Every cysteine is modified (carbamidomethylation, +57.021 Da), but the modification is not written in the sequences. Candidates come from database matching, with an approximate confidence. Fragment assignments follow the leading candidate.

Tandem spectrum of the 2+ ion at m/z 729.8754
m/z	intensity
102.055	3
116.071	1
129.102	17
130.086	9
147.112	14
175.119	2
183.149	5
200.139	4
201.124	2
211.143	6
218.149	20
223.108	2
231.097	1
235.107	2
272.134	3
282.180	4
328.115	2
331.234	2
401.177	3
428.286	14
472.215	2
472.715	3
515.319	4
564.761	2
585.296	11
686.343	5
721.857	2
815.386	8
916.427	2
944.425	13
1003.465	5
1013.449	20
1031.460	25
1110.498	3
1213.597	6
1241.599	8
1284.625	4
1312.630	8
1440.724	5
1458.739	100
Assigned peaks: y1+ +K (147.11) | y2+ +A (218.15) | y3+ +L (331.23) | y4+ +P (428.29) | y5+ +S (515.32) | b2+ +RD (272.13) | b3+ +E (401.18) | b4+ +A (472.22) | b5+ +I (585.30) | b6+ +T (686.34) | b7+ +E (815.39) | b8+ +E (944.43) | b8++ (472.72) | b9+ +S (1031.46) | b10++ +P (564.76) | b11+ +L (1241.60) | b12+ +A (1312.63) | y1-H2O+ (129.10) | y1-NH3+ (130.09) | y2-H2O+ (200.14) | y2-NH3+ (201.12) | y12-H2O+ (1284.63) | b9-H2O+ (1013.45) | b10-H2O+ (1110.50) | a9+ (1003.47) | a11+ (1213.60) | prec+ (1458.74) | internal-PL-CO (183.15) | internal-PL (211.14) | internal-TE (231.10) | internal-PLA (282.18) | immonium E (102.06)
Rank 1: RDEAITEESPLAK
Certainty: high
Elemental formula: C61H103N17O24
Monoisotopic mass: 1457.7362 Da
Precursor mass error: +0.0 ppm
Intensity explained: 95%
Cleavages seen: 11 of 12
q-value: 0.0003

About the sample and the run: Protein digestion was performed with trypsin. Which instrument? Q Exactive. These are deconvoluted peaks, so an ion of higher charge, the precursor included, can appear at its 1+ m/z.